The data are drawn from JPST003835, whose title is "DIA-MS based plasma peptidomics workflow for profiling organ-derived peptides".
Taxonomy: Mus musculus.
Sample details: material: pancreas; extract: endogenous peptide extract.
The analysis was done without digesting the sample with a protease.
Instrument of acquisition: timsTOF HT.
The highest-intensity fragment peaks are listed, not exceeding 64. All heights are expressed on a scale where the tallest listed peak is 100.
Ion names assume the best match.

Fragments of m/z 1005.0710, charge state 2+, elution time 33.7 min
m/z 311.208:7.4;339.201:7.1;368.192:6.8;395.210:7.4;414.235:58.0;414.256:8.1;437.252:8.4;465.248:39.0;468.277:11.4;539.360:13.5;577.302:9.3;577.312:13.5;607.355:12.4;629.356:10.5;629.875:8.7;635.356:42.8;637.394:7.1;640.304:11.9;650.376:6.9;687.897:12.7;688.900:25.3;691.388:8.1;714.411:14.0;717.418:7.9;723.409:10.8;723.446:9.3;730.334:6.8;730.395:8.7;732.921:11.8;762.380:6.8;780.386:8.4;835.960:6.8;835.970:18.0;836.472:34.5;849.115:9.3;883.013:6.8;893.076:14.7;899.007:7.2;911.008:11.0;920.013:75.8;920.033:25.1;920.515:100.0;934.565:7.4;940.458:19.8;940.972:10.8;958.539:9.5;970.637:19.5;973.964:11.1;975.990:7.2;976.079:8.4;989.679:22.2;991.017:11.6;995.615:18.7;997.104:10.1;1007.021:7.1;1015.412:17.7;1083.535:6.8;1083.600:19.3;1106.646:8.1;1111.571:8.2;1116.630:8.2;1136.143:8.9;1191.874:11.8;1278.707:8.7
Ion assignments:
  414.235 y5
  577.302 y6 +Y
  1083.600 y11
  687.897 y14(2+) +PPP
  723.409 y15(2+) +A
  835.970 y17(2+) +PQ
  920.013 y19(2+) +PA
  339.201 b4
  635.356 b7 +PQA
  911.008 b19(2+)
  958.539 b20-H2O(2+)
  311.208 a4
  607.355 a7
  368.192 int APQA
  465.248 int PAPQA
  836.472 y17(2+) iso1
  920.515 y19(2+) iso1
Candidate sequences:
1) AVPAPQAPPPPPKALYPGALG (0.90)
Mods: none
Molecular formula: C96H149N23O24
Calculated monoisotopic mass: 2008.1146 Da
Bond coverage: 8 of 20
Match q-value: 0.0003
Protein's organism: Mus musculus